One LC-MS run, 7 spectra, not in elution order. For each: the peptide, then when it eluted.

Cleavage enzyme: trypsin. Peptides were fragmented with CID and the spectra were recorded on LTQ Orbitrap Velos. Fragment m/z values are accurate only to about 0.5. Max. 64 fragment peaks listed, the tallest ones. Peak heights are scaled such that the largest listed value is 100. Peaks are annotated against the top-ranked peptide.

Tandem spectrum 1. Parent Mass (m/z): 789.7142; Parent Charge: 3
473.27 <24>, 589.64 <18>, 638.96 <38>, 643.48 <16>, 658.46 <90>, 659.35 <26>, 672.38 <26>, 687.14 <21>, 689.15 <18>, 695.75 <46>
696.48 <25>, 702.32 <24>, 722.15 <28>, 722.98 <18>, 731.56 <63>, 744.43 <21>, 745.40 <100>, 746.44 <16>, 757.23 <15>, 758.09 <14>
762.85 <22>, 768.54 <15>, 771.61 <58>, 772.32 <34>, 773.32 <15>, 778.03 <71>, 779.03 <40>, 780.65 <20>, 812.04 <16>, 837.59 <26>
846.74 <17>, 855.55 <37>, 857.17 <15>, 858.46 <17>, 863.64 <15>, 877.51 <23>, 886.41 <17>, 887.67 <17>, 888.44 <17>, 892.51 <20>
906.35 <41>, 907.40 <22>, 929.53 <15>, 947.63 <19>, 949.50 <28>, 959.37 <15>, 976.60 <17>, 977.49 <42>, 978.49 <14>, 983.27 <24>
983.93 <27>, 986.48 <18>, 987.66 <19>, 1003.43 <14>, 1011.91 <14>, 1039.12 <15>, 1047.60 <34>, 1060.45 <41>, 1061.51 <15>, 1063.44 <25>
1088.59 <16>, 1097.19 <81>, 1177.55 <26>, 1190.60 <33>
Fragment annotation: 473.27 y_5 | 638.96 y_14++ | 658.46 y_7 | 659.35 y_7 M+1 | 695.75 y_15++ | 731.56 y_16++ | 745.40 y_8 | 746.44 y_8 M+1 | 812.04 b_16++ | 837.59 y_18++ | 855.55 b_17++ | 888.44 b_8-H2O | 892.51 y_9 | 906.35 b_8 | 907.40 b_8 M+1 | 949.50 y_10 | 976.60 y_20++ | 977.49 b_9 | 978.49 b_9 M+1 | 983.93 b_20++ | 1011.91 b_21++ | 1047.60 b_22++ | 1063.44 y_12 | 1097.19 b_23++ | 1177.55 y_13 | 1190.60 b_11
Peptide matches: {"TEGQYDVLANVNGGGFSGQAGAVR": "very strong"}
RT: 59.4 min

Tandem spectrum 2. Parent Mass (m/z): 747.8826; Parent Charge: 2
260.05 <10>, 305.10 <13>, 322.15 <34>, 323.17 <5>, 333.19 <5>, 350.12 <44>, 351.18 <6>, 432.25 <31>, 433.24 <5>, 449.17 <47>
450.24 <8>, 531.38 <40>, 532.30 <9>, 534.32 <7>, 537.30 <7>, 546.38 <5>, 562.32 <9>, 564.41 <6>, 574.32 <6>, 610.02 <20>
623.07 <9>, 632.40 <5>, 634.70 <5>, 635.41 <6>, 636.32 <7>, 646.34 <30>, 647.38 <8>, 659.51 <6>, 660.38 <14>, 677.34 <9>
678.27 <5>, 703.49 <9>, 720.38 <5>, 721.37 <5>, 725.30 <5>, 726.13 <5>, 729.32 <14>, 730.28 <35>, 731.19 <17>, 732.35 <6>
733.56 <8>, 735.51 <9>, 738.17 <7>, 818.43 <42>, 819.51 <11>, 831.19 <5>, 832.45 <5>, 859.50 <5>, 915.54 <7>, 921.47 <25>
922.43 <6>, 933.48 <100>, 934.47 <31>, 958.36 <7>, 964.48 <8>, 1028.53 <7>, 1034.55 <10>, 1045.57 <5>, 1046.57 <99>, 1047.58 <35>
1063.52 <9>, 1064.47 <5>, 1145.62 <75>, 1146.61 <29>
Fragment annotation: 322.15 a_2 | 350.12 b_2 | 351.18 b_2 M+1 | 432.25 y_4 | 433.24 y_4 M+1 | 449.17 b_3 | 450.24 b_3 M+1 | 531.38 y_5 | 532.30 y_5 M+1 | 534.32 a_4 | 562.32 b_4 | 646.34 y_6 | 647.38 y_6 M+1 | 677.34 b_5 | 678.27 b_5 M+1 | 720.38 a_6 | 729.32 y_7-H2O | 730.28 b_6-H2O or y_7-NH3 | 818.43 y_8 | 819.51 y_8 M+1 | 915.54 y_9-H2O | 933.48 y_9 | 934.47 y_9 M+1 | 964.48 b_8 | 1028.53 y_10-H2O | 1045.57 b_9-H2O | 1046.57 y_10 | 1047.58 y_10 M+1 | 1063.52 b_9 | 1064.47 b_9 M+1 | 1145.62 y_11 | 1146.61 y_11 M+1
Peptide matches: {"WYVIDATDVSLGR": "very strong"}
RT: 70.6 min

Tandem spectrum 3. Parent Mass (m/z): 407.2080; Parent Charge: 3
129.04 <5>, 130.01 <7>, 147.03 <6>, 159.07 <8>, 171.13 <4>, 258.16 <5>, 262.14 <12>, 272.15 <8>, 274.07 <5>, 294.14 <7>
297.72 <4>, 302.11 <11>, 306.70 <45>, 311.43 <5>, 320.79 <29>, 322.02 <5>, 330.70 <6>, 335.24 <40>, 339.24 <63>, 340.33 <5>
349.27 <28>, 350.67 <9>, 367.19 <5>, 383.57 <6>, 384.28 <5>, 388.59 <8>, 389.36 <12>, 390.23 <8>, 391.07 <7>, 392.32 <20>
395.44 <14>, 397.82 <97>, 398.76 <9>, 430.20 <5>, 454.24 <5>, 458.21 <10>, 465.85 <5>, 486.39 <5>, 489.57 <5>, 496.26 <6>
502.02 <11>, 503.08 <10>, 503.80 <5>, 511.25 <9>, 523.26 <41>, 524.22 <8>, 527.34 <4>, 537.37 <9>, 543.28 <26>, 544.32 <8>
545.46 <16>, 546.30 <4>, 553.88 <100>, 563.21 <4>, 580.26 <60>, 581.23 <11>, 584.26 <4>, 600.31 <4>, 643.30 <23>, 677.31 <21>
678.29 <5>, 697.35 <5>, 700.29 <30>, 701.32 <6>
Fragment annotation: 147.03 y_1 | 159.07 immonium W | 262.14 y_2 | 272.15 b_4++ | 320.79 b_5++ | 339.24 y_6++ or b_3-H2O | 349.27 b_6++ | 523.26 y_4 | 524.22 y_4 M+1 | 537.37 b_9++ | 543.28 b_4 | 544.32 b_4 M+1 | 553.88 y_9++ | 580.26 y_5 | 581.23 y_5 M+1 | 677.31 y_6 | 678.29 y_6 M+1 | 697.35 b_6
Peptide matches: {"IKDWPGNFDK": "very strong"}
RT: 38.8 min

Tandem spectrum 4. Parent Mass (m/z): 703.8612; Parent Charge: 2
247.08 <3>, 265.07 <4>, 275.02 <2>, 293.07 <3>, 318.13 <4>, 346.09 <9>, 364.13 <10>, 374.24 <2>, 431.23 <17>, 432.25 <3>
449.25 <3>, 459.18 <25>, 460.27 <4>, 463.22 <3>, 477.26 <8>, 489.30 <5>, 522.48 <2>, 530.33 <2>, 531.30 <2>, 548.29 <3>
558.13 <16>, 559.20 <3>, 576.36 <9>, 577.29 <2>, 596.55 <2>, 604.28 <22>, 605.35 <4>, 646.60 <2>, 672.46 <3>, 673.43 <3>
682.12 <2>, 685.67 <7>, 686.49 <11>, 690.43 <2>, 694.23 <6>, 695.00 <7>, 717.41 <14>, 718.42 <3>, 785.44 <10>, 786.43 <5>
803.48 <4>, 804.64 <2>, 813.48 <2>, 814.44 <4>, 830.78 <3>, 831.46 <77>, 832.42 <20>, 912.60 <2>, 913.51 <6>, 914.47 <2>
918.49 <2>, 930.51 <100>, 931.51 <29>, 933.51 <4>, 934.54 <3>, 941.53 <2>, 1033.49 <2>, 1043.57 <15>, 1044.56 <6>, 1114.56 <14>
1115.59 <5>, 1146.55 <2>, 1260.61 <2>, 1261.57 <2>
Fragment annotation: 265.07 a_2 | 293.07 b_2 | 346.09 b_3-H2O | 364.13 b_3 | 374.24 y_3 | 449.25 a_4 | 459.18 b_4-H2O | 477.26 b_4 | 489.30 y_4 | 522.48 y_9++ | 548.29 a_5 | 558.13 y_10++ | 576.36 b_5 | 577.29 b_5 M+1 | 604.28 y_5 | 605.35 y_5 M+1 | 672.46 b_6-H2O | 690.43 b_6 | 695.00 precursor-H2O++ | 717.41 y_6 | 718.42 y_6 M+1 | 785.44 b_7-H2O | 803.48 b_7 | 804.64 b_7 M+1 | 813.48 y_7-H2O | 814.44 y_7-NH3 | 831.46 y_7 | 832.42 y_7 M+1 | 912.60 y_8-H2O | 913.51 y_8-NH3 | 914.47 y_8-NH3 M+1 | 918.49 b_8 | 930.51 y_8 | 931.51 y_8 M+1 | 1033.49 b_9 | 1043.57 y_9 | 1044.56 y_9 M+1 | 1114.56 y_10 | 1115.59 y_10 M+1 | 1146.55 b_10 | 1260.61 b_11
Peptide matches: {"EYAIVNLDDLNK": "very strong"}
RT: 63.8 min

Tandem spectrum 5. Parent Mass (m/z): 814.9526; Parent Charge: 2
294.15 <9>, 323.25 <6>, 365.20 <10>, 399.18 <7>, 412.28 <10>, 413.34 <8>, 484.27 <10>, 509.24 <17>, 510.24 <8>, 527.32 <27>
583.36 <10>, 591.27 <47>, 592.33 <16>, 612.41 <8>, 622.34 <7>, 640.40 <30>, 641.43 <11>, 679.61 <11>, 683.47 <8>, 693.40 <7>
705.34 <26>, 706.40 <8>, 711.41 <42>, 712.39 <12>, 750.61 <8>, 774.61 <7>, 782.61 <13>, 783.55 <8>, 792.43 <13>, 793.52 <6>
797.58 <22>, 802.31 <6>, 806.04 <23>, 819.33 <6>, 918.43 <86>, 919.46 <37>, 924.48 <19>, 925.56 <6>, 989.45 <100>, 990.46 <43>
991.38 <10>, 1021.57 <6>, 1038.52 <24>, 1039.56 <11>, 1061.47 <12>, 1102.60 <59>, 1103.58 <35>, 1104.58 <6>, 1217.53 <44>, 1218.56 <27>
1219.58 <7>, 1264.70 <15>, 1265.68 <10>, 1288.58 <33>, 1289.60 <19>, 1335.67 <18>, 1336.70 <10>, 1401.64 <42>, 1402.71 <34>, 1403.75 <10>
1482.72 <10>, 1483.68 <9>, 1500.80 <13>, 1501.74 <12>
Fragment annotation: 294.15 y_2 | 323.25 b_3-H2O | 365.20 y_3 | 412.28 b_4 | 509.24 b_5-H2O | 527.32 b_5 | 591.27 y_5 | 592.33 y_5 M+1 | 612.41 a_6 | 622.34 b_6-H2O | 640.40 b_6 | 641.43 b_6 M+1 | 693.40 b_7-H2O | 705.34 y_6 | 706.40 y_6 M+1 | 711.41 b_7 | 712.39 b_7 M+1 | 792.43 b_8-H2O | 802.31 y_7-NH3 | 806.04 precursor-H2O++ | 819.33 y_7 | 918.43 y_8 | 919.46 y_8 M+1 | 924.48 b_9 | 925.56 b_9 M+1 | 989.45 y_9 | 990.46 y_9 M+1 | 1021.57 b_10-NH3 | 1038.52 b_10 | 1039.56 b_10 M+1 | 1102.60 y_10 | 1103.58 y_10 M+1 | 1217.53 y_11 | 1218.56 y_11 M+1 | 1264.70 b_12 | 1265.68 b_12 M+1 | 1288.58 y_12 | 1289.60 y_12 M+1 | 1335.67 b_13 | 1336.70 b_13 M+1 | 1401.64 y_13 | 1402.71 y_13 M+1 | 1482.72 b_14 | 1483.68 b_14 M+1 | 1500.80 y_14 | 1501.74 y_14 M+1
Peptide matches: {"KVLADLAVNNPEAFK": "very strong"}
RT: 47.8 min

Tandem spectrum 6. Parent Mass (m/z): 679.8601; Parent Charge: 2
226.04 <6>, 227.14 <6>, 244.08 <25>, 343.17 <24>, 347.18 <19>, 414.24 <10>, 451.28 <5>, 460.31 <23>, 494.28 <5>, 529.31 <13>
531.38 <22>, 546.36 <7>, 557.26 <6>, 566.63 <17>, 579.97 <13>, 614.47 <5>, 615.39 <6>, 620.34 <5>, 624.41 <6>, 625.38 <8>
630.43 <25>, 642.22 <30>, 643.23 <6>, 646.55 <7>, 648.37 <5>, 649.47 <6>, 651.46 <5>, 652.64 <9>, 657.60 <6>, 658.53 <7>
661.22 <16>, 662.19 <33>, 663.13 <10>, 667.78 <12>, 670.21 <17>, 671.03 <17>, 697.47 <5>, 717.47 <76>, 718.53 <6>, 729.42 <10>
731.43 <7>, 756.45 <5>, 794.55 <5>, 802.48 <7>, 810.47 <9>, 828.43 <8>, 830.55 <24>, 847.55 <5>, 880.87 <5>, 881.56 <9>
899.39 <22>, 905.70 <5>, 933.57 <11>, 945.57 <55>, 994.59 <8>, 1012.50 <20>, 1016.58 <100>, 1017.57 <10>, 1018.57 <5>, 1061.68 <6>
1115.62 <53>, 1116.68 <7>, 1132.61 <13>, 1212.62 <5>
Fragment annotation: 226.04 b_2-H2O | 244.08 b_2 | 343.17 b_3 | 347.18 y_3 | 414.24 b_4 | 460.31 y_4 | 529.31 b_5 | 531.38 y_5 | 624.41 b_6-H2O | 625.38 b_6-NH3 | 630.43 y_6 | 642.22 b_6 | 643.23 b_6 M+1 | 671.03 precursor-H2O++ | 717.47 y_7 | 718.53 y_7 M+1 | 729.42 b_7 | 810.47 b_8-H2O | 828.43 b_8 | 830.55 y_8 | 881.56 b_9-H2O | 899.39 b_9 | 945.57 y_9 | 994.59 b_10-H2O | 1012.50 b_10 | 1016.58 y_10 | 1017.57 y_10 M+1 | 1115.62 y_11 | 1116.68 y_11 M+1 | 1212.62 b_12
Peptide matches: {"DQVADISVAIAEK": "very strong"}
RT: 58.2 min

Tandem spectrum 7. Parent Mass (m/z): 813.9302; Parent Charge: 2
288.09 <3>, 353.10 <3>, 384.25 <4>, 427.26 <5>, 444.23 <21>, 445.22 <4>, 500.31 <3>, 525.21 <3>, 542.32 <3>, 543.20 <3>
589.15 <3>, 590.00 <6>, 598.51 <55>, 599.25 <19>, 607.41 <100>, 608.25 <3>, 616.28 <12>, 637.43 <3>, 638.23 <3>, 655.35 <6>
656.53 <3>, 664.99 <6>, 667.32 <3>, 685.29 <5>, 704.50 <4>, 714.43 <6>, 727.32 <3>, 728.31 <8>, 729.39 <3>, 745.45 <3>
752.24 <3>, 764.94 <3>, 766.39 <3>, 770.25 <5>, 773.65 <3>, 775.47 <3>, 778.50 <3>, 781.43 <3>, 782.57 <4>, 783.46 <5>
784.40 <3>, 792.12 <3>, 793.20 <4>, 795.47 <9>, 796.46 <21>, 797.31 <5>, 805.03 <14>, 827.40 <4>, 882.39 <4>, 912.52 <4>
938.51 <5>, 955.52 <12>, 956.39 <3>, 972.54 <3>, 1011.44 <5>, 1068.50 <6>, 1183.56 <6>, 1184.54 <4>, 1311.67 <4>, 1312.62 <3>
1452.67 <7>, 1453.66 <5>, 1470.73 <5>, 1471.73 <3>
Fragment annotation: 427.26 y_3-NH3 | 444.23 y_3 | 445.22 y_3 M+1 | 525.21 b_5-NH3 | 598.51 y_10-H2O++ | 599.25 y_5-NH3 | 607.41 y_10++ | 616.28 y_5 | 637.43 b_6-H2O | 638.23 b_6-NH3 | 655.35 b_6 | 656.53 b_6 M+1 | 664.99 y_11++ | 714.43 y_12++ | 727.32 y_6-H2O | 728.31 y_6-NH3 | 729.39 y_6-NH3 M+1 | 745.45 y_6 | 766.39 b_7-NH3 | 778.50 y_13++ | 783.46 b_7 | 805.03 precursor-H2O++ | 827.40 y_7-NH3 | 882.39 b_8 | 955.52 y_8-NH3 | 956.39 y_8-NH3 M+1 | 972.54 y_8 | 1011.44 b_9 | 1183.56 b_11 | 1184.54 b_11 M+1 | 1311.67 y_11-NH3 | 1312.62 y_11-NH3 M+1 | 1452.67 b_13 | 1453.66 b_13 M+1
Peptide matches: {"AQVDQIQVEGDLRR": "very strong"}
RT: 38.7 min